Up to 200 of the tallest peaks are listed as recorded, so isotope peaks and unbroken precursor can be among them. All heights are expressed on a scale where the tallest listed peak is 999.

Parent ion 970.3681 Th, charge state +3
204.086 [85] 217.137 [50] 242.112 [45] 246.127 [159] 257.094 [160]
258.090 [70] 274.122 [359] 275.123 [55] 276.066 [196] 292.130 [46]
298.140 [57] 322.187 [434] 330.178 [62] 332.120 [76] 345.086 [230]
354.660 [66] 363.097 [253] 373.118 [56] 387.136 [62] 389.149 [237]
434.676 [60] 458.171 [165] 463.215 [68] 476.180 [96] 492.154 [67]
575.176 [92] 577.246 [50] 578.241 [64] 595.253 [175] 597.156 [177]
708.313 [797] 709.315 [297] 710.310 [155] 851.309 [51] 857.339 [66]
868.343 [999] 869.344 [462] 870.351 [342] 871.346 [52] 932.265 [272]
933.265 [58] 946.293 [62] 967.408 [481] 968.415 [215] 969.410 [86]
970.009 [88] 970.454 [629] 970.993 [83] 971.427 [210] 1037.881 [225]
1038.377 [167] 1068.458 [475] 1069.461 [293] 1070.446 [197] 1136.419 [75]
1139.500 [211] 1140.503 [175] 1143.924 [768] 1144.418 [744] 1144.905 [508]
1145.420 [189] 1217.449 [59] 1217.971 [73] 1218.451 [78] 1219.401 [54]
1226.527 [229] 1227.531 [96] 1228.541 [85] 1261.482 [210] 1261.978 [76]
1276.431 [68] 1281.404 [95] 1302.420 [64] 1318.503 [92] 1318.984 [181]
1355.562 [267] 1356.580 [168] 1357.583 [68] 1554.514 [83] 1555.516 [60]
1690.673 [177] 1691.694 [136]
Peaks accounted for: 322.19: y2 +FR | 708.31: y5 +PC[Carbamidomethyl]E | 354.66: y5(2+) | 868.34: y6 +C[Carbamidomethyl] | 434.68: y6(2+) | 967.41: y7 +V | 1068.46: y8 +T | 1139.50: y9 +A | 1226.53: y10 +S | 1355.56: y11 +E | 1690.67: y14 +GYD | 1037.88: y17(2+) +C[Carbamidomethyl]SD[Cation:Na] | 1143.92: y19(2+) +PD | 1217.45: y20(2+) +F | 274.12: b2 +LC[Carbamidomethyl] | 389.15: b3 +D | 476.18: b4 +S | 1219.40: b10 | 1276.43: b11 +G | 1554.51: b13 +YD | 851.31: y6-NH3 | 458.17: b4-H2O | 246.13: a2 | 258.09: C[Carbamidomethyl]P internal | 276.07: C[Carbamidomethyl]D internal | 345.09: C[Carbamidomethyl]DS-H2O internal | 363.10: C[Carbamidomethyl]DS internal | 373.12: PDC[Carbamidomethyl] internal | 387.14: PC[Carbamidomethyl]E internal | 597.16: PDC[Carbamidomethyl]SD[Cation:Na] internal | 275.12: b2 13C | 709.32: y5 13C | 869.34: y6 13C | 870.35: y6 13C2 | 968.42: y7 13C | 1038.38: y17(2+) 13C | 1069.46: y8 13C | 1140.50: y9 13C | 1144.42: y19(2+) 13C | 1227.53: y10 13C | 1228.54: y10 13C2 | 1555.52: b13 13C
Sequences that fit: {"LC[Carbamidomethyl]DSFPDC[Carbamidomethyl]SDGYDESATVC[Carbamidomethyl]PC[Carbamidomethyl]EFR with a sodium ion in place of a proton (+21.982 Da); the site is not settled": "90%"}
Observed mass: 2908.082 Da

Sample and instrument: The sample was sourced from Dreissena polymorpha. Digestion: trypsin. Which instrument? Q Exactive HF.